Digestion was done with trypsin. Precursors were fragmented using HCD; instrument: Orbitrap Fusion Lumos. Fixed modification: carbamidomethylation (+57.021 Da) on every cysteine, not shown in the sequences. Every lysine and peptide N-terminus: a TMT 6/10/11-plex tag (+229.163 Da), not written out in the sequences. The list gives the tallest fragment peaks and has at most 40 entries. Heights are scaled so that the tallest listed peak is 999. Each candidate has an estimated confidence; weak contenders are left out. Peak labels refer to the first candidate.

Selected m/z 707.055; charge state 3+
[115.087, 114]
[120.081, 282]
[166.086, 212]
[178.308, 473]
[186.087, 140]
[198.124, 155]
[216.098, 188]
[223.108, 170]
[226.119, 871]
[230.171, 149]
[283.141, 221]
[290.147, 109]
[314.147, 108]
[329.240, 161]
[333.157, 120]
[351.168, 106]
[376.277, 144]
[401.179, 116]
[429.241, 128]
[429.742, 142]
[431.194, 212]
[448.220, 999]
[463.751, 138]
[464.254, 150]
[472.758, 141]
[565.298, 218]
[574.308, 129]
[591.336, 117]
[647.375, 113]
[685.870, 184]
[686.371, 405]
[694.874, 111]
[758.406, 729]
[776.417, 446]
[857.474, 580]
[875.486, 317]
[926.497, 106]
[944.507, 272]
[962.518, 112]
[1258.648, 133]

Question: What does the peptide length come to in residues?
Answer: A total of 18 residues.

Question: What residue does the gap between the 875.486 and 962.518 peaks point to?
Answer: They sit 87.032 apart, and that matches serine (S) (residue mass 87.032).

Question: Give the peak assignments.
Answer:
imm F 120.081
y(1) 166.086
internal GQ 186.087
internal PQ-28 198.124
internal SQ 216.098
y(2) 223.108
internal PQ 226.119
cleaved tag 230.171
internal PQG 283.141
internal QGQ 314.147
b(1) 329.240
y(3)-18 333.157
y(3) 351.168
internal SQGQ 401.179
y(4)-17 431.194
y(4) 448.220
b(3) 591.336
b(5)-18 758.406
b(5) 776.417
b(6)-18 857.474
b(6) 875.486
b(7)-18 944.507
b(7) 962.518

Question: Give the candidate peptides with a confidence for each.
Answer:
1. VFDGQVSQGQLIAVPQGF, very high

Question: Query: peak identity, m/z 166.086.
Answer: The signal at m/z 166.086 is annotated y(1): the last residue (F), charge 1+.

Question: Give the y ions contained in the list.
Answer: y1, y2, y3 and y4.

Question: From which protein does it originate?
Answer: 12S seed storage protein CRA1 (CRA1, P15455), residues 373 to 390; it is shared, with other genes numbering 4.

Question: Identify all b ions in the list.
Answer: b1, b3, b5, b6 and b7.